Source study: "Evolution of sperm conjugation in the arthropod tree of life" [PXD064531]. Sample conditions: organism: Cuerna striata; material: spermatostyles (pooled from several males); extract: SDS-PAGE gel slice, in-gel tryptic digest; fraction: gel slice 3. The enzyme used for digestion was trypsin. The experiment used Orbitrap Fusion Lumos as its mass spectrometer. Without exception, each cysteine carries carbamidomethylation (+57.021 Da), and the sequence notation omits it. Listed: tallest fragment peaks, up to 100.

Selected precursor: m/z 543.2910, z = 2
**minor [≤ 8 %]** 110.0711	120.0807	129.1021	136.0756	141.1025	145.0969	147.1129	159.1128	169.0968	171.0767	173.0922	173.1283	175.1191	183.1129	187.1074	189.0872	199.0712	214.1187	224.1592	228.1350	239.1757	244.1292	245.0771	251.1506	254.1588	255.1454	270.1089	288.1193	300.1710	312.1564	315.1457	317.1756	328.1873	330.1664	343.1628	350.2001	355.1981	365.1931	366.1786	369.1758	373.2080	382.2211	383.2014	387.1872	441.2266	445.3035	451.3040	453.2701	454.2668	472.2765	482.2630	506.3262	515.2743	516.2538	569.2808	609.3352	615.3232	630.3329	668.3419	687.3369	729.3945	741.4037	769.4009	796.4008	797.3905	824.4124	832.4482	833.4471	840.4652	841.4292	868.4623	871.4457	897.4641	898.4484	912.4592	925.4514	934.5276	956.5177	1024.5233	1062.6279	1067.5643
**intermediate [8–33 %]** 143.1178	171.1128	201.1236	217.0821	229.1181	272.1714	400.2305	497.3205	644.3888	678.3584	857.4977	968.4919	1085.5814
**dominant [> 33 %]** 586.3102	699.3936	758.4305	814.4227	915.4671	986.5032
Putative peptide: VATDIWQPR [confident, 99%]
Modifications: none
Formula: C49H76N14O14
Mass error: +0.8 ppm
Explained intensity: 62%
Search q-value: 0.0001
Source protein: Calreticulin (g.21895, A0A1B6GKB2)
Precursor neutral mass: 1084.567 Da
Order not fixed by the main ion series: T3-D4
Identified fragments: a2 = 143.12, AT-CO internal = 145.10, b2 = 171.11, AT internal = 173.09, y1 = 175.12, TD-CO internal = 189.09, TD-H2O internal = 199.07, TD internal = 217.08, y2-H2O = 254.16, y2-NH3 = 255.15, ATD-H2O internal = 270.11, y2 = 272.17, ATD internal = 288.12, IW internal = 300.17, TDI-H2O internal = 312.16, WQ internal = 315.15, TDI internal = 330.17, y5++ = 350.20, b4-H2O = 369.18, y3-H2O = 382.22, y3-NH3 = 383.20, b4 = 387.19, y3 = 400.23, b5-H2O = 482.26, y4-NH3 = 569.28, y4 = 586.31, b6-H2O = 668.34, y5 = 699.39, b7-H2O = 796.40, b7-NH3 = 797.39, y7-H2O = 897.46, y7-NH3 = 898.45, y7 = 915.47, y8-H2O = 968.49, y8 = 986.50
Probably mixed in: DLVNFPRPK (2+, m/z 543.31): y1 = 147.11, b2 = 229.12, b3 = 328.19, y4 = 497.32, y5 = 644.39, y6 = 758.43, y7 = 857.50